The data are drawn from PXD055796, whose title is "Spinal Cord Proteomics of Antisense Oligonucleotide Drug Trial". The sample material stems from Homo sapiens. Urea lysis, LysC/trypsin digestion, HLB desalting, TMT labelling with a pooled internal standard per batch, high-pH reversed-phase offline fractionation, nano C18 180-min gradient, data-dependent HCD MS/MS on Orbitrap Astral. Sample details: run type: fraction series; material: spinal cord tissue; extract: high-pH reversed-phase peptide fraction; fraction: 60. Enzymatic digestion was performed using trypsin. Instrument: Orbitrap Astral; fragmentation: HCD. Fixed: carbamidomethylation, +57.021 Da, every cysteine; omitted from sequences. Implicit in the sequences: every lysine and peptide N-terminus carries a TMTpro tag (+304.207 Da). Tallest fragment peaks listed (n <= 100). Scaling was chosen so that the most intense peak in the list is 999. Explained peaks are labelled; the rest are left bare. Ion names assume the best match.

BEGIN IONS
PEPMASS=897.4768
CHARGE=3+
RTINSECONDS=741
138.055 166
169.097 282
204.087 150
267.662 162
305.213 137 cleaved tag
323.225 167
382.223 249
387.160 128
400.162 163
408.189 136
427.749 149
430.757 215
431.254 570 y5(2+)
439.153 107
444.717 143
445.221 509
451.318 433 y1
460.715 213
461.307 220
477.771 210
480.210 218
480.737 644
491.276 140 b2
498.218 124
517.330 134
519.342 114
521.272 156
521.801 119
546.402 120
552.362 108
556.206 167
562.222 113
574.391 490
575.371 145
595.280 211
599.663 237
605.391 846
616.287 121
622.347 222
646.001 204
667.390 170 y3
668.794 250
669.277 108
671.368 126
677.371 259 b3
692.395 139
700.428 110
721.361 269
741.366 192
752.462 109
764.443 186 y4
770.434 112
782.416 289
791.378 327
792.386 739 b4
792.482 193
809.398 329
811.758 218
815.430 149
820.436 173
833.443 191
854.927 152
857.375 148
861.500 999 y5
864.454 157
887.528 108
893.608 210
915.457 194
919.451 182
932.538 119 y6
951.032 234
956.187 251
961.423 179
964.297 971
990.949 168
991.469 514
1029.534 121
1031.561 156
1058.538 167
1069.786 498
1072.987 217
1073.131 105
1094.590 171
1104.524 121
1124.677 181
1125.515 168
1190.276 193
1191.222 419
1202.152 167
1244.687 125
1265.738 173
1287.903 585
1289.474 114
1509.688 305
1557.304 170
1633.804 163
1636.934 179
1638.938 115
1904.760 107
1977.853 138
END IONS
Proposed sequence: EGWDPAVLASEGLEAPPSEK (0.90)
PTMs: only the fixed ones
Formula: C108[13C]14H190N24[15N]4O39
Explained intensity: 16%
Bond coverage: 8 of 19
Order not shown by the fragments: E1-G2, P5-E14, S18-E19